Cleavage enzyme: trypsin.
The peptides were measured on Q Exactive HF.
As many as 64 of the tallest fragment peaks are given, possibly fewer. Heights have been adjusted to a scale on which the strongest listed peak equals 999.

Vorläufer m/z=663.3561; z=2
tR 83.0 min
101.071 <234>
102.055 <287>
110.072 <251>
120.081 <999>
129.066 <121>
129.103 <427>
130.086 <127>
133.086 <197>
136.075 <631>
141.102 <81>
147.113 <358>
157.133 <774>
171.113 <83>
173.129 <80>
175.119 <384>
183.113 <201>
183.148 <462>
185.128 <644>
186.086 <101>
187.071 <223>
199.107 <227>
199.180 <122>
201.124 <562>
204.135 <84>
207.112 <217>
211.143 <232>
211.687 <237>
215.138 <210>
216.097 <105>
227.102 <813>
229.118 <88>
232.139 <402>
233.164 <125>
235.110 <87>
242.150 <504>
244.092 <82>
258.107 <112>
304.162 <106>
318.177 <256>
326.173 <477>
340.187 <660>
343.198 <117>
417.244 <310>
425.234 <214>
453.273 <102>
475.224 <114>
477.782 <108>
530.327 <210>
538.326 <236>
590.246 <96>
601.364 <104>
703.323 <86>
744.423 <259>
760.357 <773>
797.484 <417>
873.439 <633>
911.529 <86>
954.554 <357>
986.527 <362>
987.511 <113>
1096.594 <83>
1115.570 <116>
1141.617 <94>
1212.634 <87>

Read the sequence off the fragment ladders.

The precursor ion (m/z 663.3561, charge 2+) has a neutral mass of 1324.698 Da.

y series, C-terminal end first, starting from the mass of water plus a proton (19.018):
y1 175.119: +156.101 = R
y2 232.139: +57.020 = G
y4 475.224: +243.085 = possibly D + Q, or E + N, or G + W
y5 590.246: +115.022 = D
y7 760.357: +170.111 = possibly A + V, or G + L/I
y8 873.439: +113.082 = L/I
y9 986.527: +113.088 = L/I
y10 1115.570: +129.043 = E
y11 1212.634: +97.064 = P
What remains between the final y ion and the whole peptide (MH+)? 113.07 = L/I

b ladder, read from the N-terminal end, beginning with a proton (1.007):
b2 211.143: +210.136 = possibly L/I + P
b3 340.187: +129.044 = E
b4 453.273: +113.086 = L/I

Reading, N- to C-terminus: LPELL[170.111]D[243.085]GR (unresolved stretches are given as masses). Read L as L or I.

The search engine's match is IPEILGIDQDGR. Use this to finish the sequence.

170.111 Da is GI, whose residues add up to 170.106.
243.085 Da is QD, whose residues add up to 243.086.
Its calculated mass is 1324.699 Da, and the precursor gives 1324.698.

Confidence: 0.99
What each peak is:
* 101.071 = immonium Q
* 102.055 = immonium E
* 175.119 = y1
* 183.148 = a2
* 211.143 = b2
* 232.139 = y2
* 340.187 = b3
* 453.273 = b4
* 475.224 = y4
* 590.246 = y5
* 760.357 = y7
* 873.439 = y8
* 986.527 = y9
* 1115.570 = y10
* 1212.634 = y11
Further peaks fit a co-eluting peptide: LAGEPVDILVNGK/2 at m/z 662.88, with y1 147.113, b2 185.128, y2 204.135, b3 242.150, y3 318.177, y4 417.244, y5 530.327, y9 954.554